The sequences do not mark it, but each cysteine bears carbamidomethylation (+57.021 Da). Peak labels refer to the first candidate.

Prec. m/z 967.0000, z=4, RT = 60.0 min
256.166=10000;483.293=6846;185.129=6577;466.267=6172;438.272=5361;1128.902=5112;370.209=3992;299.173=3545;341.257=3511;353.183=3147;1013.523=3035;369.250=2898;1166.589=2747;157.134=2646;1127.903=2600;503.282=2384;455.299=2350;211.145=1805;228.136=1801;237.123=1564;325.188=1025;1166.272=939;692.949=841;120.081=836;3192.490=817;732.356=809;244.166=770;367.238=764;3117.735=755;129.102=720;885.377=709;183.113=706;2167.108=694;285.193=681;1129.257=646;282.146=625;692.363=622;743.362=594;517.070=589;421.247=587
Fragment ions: 503.282 = y4+ | 732.356 = y6+ | 1013.523 = y9+ | 2167.108 = y19+ | 185.129 = b2+ | 256.166 = b3+ | 369.250 = b4+ | 483.293 = b5+ | 129.102 = y1-H2O+ | 466.267 = b5-NH3+ | 692.363 = b7-NH3+ | 157.134 = a2+ | 341.257 = a4+ | 455.299 = a5+ | 228.136 = internal-LN | 299.173 = internal-ALN | 325.188 = internal-LNP | 370.209 = internal-AALN | 120.081 = immonium F
Assignment: LAALNPESNTAGLDIFAKFSAYIKN[+0.9840]SNPALNDNLEK - 20%; or LAALNPESNTAGLDIFAKFSAYIKNSN[+0.9840]PALNDNLEK - 20%; or LAALNPESN[+0.9840]TAGLDIFAKFSAYIKNSNPALNDNLEK - 15%
The doubt is over which residue is modified.
Precursor neutral mass: 3863.971 Da

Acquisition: The material is from Homo sapiens. Digested with trypsin. MS2 fragmentation method: HCD.